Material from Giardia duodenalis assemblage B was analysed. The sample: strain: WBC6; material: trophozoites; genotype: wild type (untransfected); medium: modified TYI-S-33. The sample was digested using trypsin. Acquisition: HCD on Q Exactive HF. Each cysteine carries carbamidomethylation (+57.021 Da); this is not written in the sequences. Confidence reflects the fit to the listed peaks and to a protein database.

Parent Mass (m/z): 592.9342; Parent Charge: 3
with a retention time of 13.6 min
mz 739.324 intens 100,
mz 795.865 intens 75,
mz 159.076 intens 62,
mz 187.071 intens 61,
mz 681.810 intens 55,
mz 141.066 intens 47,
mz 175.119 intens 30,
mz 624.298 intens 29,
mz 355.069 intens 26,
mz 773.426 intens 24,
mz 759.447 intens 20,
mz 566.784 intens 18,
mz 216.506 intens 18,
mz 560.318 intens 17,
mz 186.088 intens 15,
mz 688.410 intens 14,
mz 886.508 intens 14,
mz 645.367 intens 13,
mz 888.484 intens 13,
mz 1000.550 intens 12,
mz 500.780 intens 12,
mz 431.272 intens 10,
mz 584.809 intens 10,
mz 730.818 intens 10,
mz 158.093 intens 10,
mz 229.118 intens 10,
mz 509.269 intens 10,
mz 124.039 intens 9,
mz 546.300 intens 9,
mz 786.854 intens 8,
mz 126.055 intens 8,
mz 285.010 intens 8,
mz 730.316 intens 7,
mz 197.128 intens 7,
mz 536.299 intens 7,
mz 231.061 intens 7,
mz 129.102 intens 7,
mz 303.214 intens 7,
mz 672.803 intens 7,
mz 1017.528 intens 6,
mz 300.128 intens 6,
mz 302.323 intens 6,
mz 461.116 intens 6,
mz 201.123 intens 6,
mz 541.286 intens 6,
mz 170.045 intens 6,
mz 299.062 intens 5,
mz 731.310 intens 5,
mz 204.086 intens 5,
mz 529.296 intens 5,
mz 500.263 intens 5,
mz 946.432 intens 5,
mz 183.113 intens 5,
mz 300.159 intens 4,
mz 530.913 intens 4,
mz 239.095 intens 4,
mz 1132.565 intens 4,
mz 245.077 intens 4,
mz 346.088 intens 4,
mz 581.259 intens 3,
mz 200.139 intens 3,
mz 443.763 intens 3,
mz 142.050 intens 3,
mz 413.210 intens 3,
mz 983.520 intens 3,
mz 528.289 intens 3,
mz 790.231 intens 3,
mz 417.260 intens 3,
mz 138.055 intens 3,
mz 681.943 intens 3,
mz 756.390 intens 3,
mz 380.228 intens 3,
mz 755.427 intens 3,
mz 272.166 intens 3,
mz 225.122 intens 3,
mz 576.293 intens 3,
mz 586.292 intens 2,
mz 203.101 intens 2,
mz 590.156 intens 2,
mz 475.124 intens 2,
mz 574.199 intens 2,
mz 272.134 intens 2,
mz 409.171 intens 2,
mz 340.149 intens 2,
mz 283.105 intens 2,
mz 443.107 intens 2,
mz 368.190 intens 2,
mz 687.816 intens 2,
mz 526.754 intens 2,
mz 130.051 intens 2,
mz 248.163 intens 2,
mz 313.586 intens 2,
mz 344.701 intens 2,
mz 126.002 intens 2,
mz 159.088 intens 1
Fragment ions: 175.119 y1, 303.214 y2, 431.272 y3, 560.318 y4, 688.410 y5, 759.447 y6, 380.228 y6^2, 888.484 y7, 1017.528 y8, 509.269 y8^2, 1132.565 y9, 566.784 y9^2, 624.298 y10^2, 681.810 y11^2, 739.324 y12^2, 795.865 y13^2, 530.913 y13^3, 187.071 b2, 300.159 b3, 158.093 y1-NH3, 500.263 y8-H2O^2, 672.803 y11-H2O^2, 730.316 y12-H2O^2, 730.818 y12-NH3^2, 786.854 y13-H2O^2, 159.076 a2, 200.139 int AK, 201.123 int LD-CO, 229.118 int LD, 231.061 int DD, 245.077 int DE, 346.088 int DDD, 461.116 int DDDD
Top candidate: GELDDDDEEAKEQKR, probability 99%
PTMs: none | Molecular formula: C70H113N21O33 | Theoretical neutral mass: 1775.7810 Da | Precursor error: -0.1 ppm